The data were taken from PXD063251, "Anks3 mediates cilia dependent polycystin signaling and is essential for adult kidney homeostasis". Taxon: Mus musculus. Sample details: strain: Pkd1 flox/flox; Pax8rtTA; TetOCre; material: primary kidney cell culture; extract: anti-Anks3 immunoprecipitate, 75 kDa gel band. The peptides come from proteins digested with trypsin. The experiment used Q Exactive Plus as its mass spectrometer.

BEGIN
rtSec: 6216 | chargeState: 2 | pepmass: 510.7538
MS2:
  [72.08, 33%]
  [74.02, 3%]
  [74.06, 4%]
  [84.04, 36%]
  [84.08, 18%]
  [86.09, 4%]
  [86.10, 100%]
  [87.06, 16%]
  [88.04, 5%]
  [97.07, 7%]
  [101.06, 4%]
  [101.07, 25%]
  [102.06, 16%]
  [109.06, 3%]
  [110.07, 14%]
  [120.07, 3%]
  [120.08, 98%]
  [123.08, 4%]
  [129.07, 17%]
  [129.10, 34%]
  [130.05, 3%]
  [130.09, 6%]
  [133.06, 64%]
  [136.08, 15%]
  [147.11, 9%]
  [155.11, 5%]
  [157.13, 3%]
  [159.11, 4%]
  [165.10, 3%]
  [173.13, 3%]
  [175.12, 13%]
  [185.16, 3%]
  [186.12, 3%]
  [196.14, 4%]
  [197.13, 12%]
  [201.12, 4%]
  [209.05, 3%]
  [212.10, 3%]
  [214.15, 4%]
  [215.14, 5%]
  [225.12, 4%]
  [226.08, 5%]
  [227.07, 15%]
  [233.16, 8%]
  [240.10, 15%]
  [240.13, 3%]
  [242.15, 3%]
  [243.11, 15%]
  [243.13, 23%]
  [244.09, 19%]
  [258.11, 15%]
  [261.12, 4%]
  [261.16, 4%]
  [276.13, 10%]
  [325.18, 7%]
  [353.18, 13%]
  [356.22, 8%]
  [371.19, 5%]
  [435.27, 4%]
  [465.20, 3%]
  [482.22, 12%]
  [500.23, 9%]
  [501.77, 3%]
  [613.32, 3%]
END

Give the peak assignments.
133.06 [y1] | 261.12 [y2] | 258.11 [b2] | 371.19 [b3] | 500.23 [b4] | 613.32 [b5] | 243.11 [y2-H2O] | 244.09 [y2-NH3] | 240.10 [b2-H2O] | 353.18 [b3-H2O] | 482.22 [b4-H2O] | 102.06 [a1] | 214.15 [int QL-CO] | 215.14 [int LE-CO] | 225.12 [int LE-H2O] | 233.16 [int LF-CO] | 242.15 [int QL] | 243.13 [int LE] | 261.16 [int LF] | 276.13 [int FQ] | 356.22 [int LEL] | 84.04 [imm. E-H2O] | 86.10 [imm. L/I] | 87.06 [imm. N] | 101.07 [imm. Q] | 120.08 [imm. F]

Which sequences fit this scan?
EQLELFQN (confident, 99%)

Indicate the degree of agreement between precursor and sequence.
Compared with the calculated m/z (510.7535), the error amounts to +0.7 ppm.

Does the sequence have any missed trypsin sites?
No missed sites.